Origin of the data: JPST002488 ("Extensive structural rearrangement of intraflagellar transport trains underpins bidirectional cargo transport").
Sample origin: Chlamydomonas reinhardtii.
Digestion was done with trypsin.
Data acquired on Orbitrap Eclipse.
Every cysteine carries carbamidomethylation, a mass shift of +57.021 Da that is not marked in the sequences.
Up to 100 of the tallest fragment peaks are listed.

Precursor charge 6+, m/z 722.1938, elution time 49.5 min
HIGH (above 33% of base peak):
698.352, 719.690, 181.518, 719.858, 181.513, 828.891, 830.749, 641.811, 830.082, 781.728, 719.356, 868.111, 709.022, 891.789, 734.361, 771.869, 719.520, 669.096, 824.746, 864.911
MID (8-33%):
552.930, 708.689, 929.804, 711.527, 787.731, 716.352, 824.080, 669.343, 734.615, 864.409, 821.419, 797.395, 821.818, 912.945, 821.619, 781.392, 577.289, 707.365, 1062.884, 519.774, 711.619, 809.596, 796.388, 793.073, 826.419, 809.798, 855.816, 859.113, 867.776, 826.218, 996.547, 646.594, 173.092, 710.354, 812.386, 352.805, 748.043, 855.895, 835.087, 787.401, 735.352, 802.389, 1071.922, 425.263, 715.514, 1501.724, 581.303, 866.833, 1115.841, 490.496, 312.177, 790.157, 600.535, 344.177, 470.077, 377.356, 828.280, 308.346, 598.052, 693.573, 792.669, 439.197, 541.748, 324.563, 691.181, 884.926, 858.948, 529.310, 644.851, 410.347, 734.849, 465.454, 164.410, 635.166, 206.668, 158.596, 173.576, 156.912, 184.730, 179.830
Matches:
#1 ATLADHEQMLGGKDPLMVHTLTQLANM(ox)LEDRAEGEALHR, probability 0.90
Bond coverage: 13 of 38
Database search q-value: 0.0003
From protein: Uncharacterized protein (CHLRE_04g225200v5, A0A2K3DUK2)
Protein positions: 1165-1203
Species: Chlamydomonas reinhardtii
Order not fixed by the main ion series: L3-T22, R31-A36, H38-R39
Interpreted peaks:
b2 173.092
y2 312.177
y3 425.263
y9²⁺ 519.774
y14³⁺ 552.930
y10²⁺ 577.289
y11²⁺ 641.811
y12²⁺ 698.352
y38⁶⁺ 710.354
precursor-CH4SO⁶⁺ 711.527
precursor-NH3⁶⁺ 719.356
precursor-NH3⁶⁺ iso1 719.520
precursor-NH3⁶⁺ iso2 719.690
precursor-NH3⁶⁺ iso3 719.858
y13²⁺ 771.869
b22³⁺ 787.401
b22³⁺ iso1 787.731
y14²⁺ 828.891
b23³⁺ 830.082
y15-NH3²⁺ 855.895
y15²⁺ 864.409
y15²⁺ iso1 864.911
b24³⁺ 867.776